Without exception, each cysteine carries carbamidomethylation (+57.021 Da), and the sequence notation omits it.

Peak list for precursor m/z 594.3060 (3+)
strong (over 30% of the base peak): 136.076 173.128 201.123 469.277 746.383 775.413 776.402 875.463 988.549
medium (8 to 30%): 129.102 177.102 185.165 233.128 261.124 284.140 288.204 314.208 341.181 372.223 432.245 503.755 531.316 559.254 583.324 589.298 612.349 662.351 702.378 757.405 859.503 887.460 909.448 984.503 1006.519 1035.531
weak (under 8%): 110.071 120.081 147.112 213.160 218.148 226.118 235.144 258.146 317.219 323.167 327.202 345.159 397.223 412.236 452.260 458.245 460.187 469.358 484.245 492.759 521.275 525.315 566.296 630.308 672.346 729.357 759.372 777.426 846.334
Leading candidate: KPWLSYPYYNPPQK
Probability correct: 0.99
Modified residues: none | Elemental formula: C88H121N19O21 | Share of listed intensity explained: 41% | Bond coverage: 10 of 13 | From protein: Prenylcysteine oxidase 1 (Pcyox1, Q99ML5) | Position in protein: 430-443
Assigned peaks:
- 129.102: y1-H2O
- 136.076: imm Y
- 147.112: y1
- 235.144: y4++
- 258.146: y2-NH3
- 372.223: y3
- 397.223: PWL internal
- 412.236: b3
- 469.277: y4
- 503.755: y8++
- 525.315: b4
- 566.296: y5-NH3
- 583.324: y5
- 612.349: b5
- 729.357: y6-NH3
- 746.383: y6
- 757.405: b6-H2O
- 775.413: b6
- 909.448: y7
- 1006.519: y8
- 1035.531: b8
Probable co-eluting peptide: TVIVNMVDVAK, charge 2, m/z 594.84; its peaks: b2 201.123, y2 218.148, b3 314.208, y3 317.219, y4 432.245, y5 531.316, y6 662.351, y7 776.402, y8 875.463, y9 988.549

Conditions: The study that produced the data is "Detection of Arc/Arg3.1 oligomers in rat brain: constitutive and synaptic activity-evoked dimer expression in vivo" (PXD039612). The sample was taken from Rattus norvegicus. The digestion used trypsin. Fragment spectra were generated by HCD and measured on Orbitrap Exploris 480.